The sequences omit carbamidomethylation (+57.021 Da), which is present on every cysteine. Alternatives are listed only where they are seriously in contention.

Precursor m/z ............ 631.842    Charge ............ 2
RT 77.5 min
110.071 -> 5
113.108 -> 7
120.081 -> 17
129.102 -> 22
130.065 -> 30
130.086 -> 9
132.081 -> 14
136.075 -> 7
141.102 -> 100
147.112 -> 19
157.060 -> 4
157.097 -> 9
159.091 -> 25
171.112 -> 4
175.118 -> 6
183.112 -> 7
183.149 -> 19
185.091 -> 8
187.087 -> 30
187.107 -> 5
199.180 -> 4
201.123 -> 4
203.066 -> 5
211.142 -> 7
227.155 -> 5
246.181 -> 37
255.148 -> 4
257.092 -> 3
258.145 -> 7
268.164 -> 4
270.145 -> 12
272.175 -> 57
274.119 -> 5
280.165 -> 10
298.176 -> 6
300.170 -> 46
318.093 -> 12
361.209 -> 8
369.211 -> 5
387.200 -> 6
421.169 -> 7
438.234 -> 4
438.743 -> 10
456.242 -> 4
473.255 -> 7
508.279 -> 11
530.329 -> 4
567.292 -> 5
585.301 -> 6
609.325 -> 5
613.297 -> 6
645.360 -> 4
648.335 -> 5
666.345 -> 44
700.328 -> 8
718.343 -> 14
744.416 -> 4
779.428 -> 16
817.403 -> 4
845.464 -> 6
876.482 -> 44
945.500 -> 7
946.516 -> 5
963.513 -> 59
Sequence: LWSPIGTFDVK (confidence 0.99)
Modified residues: none
Formula: C61H91N13O16
Calculated mass: 1261.6707 Da
Matched intensity: 61%
Backbone bonds with an ion: 9 of 10
Source protein: Beta-hexosaminidase (DPMN_038219, A0A9D4MGN2)
Taxon: Dreissena polymorpha
Residues the ladder does not order: L1-W2
Fragment assignments: imm(F) (120.081), y1-H2O (129.102), y1-NH3 (130.086), y1 (147.112), int. SP-CO (157.097), imm(W) (159.091), int. IG (171.112), int. PI-CO (183.149), int. SP (185.091), int. PI (211.142), y2 (246.181), int. PIG (268.164), a2 (272.175), int. WS (274.119), int. SPI-H2O (280.165), int. SPI (298.176), b2 (300.170), y3 (361.209), int. PIGT (369.211), b3 (387.200), int. GTFD (421.169), y8 2+ (438.743), y9-H2O 2+ (473.255), y4 (508.279), y5 (609.325), y6-H2O (648.335), y6 (666.345), y7 (779.428), y8 (876.482), y9-H2O (945.500), y9 (963.513)

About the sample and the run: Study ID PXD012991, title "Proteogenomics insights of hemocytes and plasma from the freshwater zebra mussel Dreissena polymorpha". Species sampled: Dreissena polymorpha. The digesting enzyme was trypsin. The instrument used was Q Exactive.